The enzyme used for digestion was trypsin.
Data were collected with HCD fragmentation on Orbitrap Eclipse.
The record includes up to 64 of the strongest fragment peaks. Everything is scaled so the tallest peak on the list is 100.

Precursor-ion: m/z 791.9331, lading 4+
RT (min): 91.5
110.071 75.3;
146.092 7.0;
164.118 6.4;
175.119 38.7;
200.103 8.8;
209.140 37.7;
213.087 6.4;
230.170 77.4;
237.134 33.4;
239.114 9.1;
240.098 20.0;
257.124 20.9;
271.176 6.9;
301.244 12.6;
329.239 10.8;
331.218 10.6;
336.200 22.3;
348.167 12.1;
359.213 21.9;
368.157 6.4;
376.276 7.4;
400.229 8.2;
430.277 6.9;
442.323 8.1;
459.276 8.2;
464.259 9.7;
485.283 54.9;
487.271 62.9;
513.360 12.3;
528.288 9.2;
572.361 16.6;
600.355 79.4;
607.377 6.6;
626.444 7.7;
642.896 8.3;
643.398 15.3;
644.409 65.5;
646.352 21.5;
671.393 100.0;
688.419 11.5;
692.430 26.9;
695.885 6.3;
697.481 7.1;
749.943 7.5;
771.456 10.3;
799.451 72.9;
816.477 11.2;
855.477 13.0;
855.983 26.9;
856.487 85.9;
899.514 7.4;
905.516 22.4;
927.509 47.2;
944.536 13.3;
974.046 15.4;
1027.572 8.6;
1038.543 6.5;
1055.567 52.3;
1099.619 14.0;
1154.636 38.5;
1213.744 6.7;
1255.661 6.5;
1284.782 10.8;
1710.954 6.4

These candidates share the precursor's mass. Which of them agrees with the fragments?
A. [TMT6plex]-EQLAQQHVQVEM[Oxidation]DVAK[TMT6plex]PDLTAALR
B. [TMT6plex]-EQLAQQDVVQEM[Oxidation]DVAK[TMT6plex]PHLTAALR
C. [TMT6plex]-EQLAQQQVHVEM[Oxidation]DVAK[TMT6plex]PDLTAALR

Final answer: C, [TMT6plex]-EQLAQQQVHVEM[Oxidation]DVAK[TMT6plex]PDLTAALR.

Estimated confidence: 99%
Peaks accounted for:
175.119  y1
430.277  y4
644.409  y6
856.487  y8
1213.744  y9
607.377  y9²⁺
1284.782  y10
642.896  y10²⁺
692.430  y11²⁺
749.943  y12²⁺
359.213  b1
487.271  b2
600.355  b3
671.393  b4
799.451  b5
927.509  b6
1055.567  b7
1154.636  b8
646.352  b9²⁺
695.885  b10²⁺
271.176  y2-NH3
1710.954  y14-CH4SO
1038.543  b7-NH3
331.218  a1
459.276  a2
572.361  a3
643.398  a4
771.456  a5
899.514  a6
1027.572  a7
200.103  internal-AQ
209.140  internal-VH-CO
213.087  internal-PD
237.134  internal-VH
257.124  internal-QQ
336.200  internal-VHV
464.259  internal-QVHV
110.071  immonium H
230.170  intact tag